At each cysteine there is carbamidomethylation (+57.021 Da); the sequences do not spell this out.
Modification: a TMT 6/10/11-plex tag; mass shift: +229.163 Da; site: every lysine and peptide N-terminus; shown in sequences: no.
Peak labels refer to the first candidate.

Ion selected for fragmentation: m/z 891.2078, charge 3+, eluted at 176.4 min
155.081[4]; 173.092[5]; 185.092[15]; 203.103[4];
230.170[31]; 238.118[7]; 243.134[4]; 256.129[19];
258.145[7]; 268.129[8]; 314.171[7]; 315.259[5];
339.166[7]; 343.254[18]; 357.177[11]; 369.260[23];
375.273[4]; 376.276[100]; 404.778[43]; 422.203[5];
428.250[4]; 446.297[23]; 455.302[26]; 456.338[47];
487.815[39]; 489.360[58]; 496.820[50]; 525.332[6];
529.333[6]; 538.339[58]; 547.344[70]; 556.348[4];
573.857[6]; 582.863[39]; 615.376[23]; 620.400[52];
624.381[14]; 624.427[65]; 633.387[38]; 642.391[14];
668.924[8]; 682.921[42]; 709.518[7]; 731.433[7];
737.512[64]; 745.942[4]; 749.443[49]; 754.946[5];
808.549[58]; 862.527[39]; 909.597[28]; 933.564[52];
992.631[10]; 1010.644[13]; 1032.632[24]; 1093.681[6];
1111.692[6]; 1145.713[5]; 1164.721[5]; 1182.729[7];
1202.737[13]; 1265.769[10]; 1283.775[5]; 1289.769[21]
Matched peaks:
376.276	y1+ +K
489.360	y2+ +I
620.400	y3+ +M
749.443	y4+ +E
862.527	y5+ +L
933.564	y6+ +A
1032.632	y7+ +V
1145.713	y8+ +L
1202.737	y9+ +G
1289.769	y10+ +S
343.254	b1+ +I
456.338	b2+ +I
624.427	b4+ +PA
737.512	b5+ +I
808.549	b6+ +A
909.597	b7+ +T
1010.644	b8+ +T
1111.692	b9+ +T
1182.729	b10+ +A
1283.775	b11+ +T
731.433	y4-H2O+
992.631	b8-H2O+
1093.681	b9-H2O+
1164.721	b10-H2O+
1265.769	b11-H2O+
315.259	a1+
709.518	a5+
155.081	internal AT-H2O
173.092	internal AT
185.092	internal TT-H2O
203.103	internal TT
243.134	internal LE
258.145	internal SGL
314.171	internal ALE
230.170	cleaved tag
Best hit: IIPAIATTTATVSGLVALEMIK
Match probability: 99%
PTMs: only the fixed ones
Calculated mass: 2670.6011 Da
Cleavages seen: 20 of 21
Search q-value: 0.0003
Source protein: Ubiquitin-like modifier-activating enzyme 6 (UBA6, A0AVT1)
Position in protein: 890-911
Species: Homo sapiens
Precursor neutral mass: 2670.602 Da

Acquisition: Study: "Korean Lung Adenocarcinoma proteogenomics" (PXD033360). The sample was taken from Homo sapiens. Sample details: material: lung tissue; clinical group: never-smoker lung adenocarcinoma without EGFR or ALK alteration; extract: tryptic peptides, high-pH reversed-phase fraction, global proteome; fraction: 10. The proteins underwent trypsin digestion. Data were collected with HCD fragmentation on Q Exactive.